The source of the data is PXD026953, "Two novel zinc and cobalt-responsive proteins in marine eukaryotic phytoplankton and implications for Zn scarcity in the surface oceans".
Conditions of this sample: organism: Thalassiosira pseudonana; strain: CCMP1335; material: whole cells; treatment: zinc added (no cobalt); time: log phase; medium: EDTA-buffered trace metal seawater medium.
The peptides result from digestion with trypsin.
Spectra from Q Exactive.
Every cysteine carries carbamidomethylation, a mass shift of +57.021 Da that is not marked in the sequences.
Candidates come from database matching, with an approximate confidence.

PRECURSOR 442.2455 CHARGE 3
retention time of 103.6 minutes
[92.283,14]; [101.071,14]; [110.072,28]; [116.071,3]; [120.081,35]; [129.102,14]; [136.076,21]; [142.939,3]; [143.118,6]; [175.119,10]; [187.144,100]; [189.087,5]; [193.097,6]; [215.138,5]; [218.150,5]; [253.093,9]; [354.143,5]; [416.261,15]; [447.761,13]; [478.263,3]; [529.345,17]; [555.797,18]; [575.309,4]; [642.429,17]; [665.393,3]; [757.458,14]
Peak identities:
ion	m/z
y1 +R	175.119
y3 +LQ	416.261
y4 +L	529.345
y5 +I	642.429
y6 +D	757.458
y7(2+) +H	447.761
y9(2+) +SE	555.797
b2 +TL	215.138
a2	187.144
int(HD)	253.093
imm. Q	101.071
imm. H	110.072
Peptide call: TLSEHDILLQR
Probability correct: 99%
Not ruled out: none
Mods: none | Molecular formula: C57H97N17O19 | Matched intensity: 67% | Neutral mass: 1323.715 Da | Residues the ladder does not order: T1-L2, S3-E4, L9-Q10